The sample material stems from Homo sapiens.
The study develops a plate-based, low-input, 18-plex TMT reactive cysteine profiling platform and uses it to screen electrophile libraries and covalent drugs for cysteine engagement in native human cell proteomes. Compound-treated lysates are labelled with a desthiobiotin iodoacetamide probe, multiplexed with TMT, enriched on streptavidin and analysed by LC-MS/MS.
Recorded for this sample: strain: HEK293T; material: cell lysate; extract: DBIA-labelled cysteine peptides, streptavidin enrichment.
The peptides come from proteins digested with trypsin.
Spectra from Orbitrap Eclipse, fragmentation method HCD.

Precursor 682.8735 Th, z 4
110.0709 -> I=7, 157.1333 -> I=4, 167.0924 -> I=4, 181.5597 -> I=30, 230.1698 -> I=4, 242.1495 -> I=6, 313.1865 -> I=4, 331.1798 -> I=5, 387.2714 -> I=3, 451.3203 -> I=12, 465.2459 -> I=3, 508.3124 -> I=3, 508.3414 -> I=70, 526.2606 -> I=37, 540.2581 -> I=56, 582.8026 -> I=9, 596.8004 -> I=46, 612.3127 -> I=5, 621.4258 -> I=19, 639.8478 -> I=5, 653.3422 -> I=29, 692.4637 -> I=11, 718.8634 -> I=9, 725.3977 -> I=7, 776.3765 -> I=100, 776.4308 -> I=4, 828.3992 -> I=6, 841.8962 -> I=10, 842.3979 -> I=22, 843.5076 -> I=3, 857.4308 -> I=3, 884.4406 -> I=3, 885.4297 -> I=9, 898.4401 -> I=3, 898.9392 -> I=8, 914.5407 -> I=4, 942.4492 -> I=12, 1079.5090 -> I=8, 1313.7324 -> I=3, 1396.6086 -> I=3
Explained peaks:
- imm H, 110.0709
- int LQ, 242.1495
- int LQA, 313.1865
- y1, 451.3203
- b1, 465.2459
- y2, 508.3414
- b6++, 540.2581
- b7++, 596.8004
- b2, 612.3127
- y3, 621.4258
- b8++, 653.3422
- y4, 692.4637
- b9++, 718.8634
- b3, 725.3977
- b10++, 776.3765
- b11++, 841.8962
- a4, 857.4308
- b4, 885.4297
- b12++, 898.4401
- b5, 942.4492
- b6, 1079.5090
Call: [+304.2071]-C[+57.0215]FLC[+57.0215]GHLIMDMILQALGK[+304.2071]
Assignment confidence: 0.99
Mods: a TMTpro tag on the N-terminus, carbamidomethylation on C1, carbamidomethylation on C4 and a TMTpro tag on K18
Theoretical neutral mass: 2727.4594 Da
Bond coverage: 16 of 17
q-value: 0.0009
Protein: LIM domain-containing protein 1 (LIMD1, Q9UGP4)
Location: 537-554
Taxon: Homo sapiens
Precursor neutral mass: 2727.465 Da
Order taken from the database: L13-Q14